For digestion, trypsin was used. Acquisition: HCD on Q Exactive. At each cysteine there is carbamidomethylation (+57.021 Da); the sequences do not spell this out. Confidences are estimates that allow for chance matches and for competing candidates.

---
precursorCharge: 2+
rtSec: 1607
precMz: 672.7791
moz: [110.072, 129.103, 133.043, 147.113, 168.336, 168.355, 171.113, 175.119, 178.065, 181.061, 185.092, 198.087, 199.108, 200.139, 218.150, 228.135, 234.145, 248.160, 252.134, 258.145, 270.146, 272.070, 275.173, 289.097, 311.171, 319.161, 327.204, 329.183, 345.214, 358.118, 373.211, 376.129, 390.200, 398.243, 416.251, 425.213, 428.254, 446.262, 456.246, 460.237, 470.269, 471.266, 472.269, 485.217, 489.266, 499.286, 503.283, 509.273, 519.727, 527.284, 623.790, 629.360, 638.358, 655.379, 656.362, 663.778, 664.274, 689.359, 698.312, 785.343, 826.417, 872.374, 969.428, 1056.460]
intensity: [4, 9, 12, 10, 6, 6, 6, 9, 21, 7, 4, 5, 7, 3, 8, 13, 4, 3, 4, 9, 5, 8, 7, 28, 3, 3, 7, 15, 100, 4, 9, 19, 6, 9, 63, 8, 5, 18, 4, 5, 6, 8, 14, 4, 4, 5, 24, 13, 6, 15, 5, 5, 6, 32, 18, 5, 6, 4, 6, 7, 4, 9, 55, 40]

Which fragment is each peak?
133.043: a1; 175.119: y1; 272.070: b2-NH3; 289.097: b2; 358.118: b3-H2O; 376.129: b3; 425.213: y3; 485.217: y9 2+; 519.727: y10-H2O 2+; 663.778: prec-H2O 2+; 664.274: prec-H2O 2+ M+1; 698.312: y6; 785.343: y7; 872.374: y8; 969.428: y9; 1056.460: y10

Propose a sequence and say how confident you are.
- CQSPSSSADYSR (99%)

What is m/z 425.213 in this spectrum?
That's y3 at m/z 425.213, in other words the last 3 residues (YSR), charge 1+.